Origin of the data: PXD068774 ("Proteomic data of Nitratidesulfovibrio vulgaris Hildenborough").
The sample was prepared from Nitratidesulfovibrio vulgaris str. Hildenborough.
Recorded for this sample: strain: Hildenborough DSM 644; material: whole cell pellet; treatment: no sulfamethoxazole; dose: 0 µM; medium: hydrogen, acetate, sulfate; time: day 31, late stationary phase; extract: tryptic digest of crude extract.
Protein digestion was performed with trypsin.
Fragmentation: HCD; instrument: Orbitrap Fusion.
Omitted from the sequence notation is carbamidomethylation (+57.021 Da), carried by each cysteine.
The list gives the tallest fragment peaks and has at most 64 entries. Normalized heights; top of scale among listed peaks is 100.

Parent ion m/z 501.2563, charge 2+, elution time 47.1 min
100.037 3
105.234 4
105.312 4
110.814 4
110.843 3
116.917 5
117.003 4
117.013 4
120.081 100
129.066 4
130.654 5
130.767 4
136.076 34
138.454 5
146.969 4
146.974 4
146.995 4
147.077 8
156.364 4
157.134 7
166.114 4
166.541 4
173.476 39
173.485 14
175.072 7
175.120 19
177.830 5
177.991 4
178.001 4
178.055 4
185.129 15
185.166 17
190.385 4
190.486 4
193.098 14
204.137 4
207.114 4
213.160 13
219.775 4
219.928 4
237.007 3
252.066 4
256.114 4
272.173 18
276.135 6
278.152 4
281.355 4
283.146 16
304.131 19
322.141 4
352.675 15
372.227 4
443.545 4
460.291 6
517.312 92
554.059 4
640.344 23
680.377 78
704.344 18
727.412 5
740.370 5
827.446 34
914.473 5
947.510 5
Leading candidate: SSFYGATLR
ID confidence: 99%
Elemental formula: C45H68N12O14 | Bond coverage: 6 of 8 | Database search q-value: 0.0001 | Protein match: Phenylacetate-coenzyme A ligase (paaK-3, Q727W9) | Residues whose order the peaks leave open: A6-L8
Fragment ions:
100.037 3 unknown
105.234 4 unknown
105.312 4 unknown
110.814 4 unknown
110.843 3 unknown
116.917 5 unknown
117.003 4 unknown
117.013 4 unknown
120.081 100 immonium F
129.066 4 internal GA
130.654 5 unknown
130.767 4 unknown
136.076 34 immonium Y
138.454 5 unknown
146.969 4 unknown
146.974 4 unknown
146.995 4 unknown
147.077 8 a2
156.364 4 unknown
157.134 7 unknown
166.114 4 unknown
166.541 4 unknown
173.476 39 unknown
173.485 14 unknown
175.072 7 b2
175.120 19 y1
177.830 5 unknown
177.991 4 unknown
178.001 4 unknown
178.055 4 unknown
185.129 15 unknown
185.166 17 unknown
190.385 4 unknown
190.486 4 unknown
193.098 14 unknown
204.137 4 unknown
207.114 4 unknown
213.160 13 unknown
219.775 4 unknown
219.928 4 unknown
237.007 3 unknown
252.066 4 unknown
256.114 4 unknown
272.173 18 unknown
276.135 6 unknown
278.152 4 unknown
281.355 4 unknown
283.146 16 unknown
304.131 19 b3-H2O
322.141 4 b3
352.675 15 unknown
372.227 4 y3-NH3
443.545 4 unknown
460.291 6 y4
517.312 92 y5
554.059 4 unknown
640.344 23 unknown
680.377 78 y6
704.344 18 unknown
727.412 5 unknown
740.370 5 unknown
827.446 34 y7
914.473 5 y8
947.510 5 unknown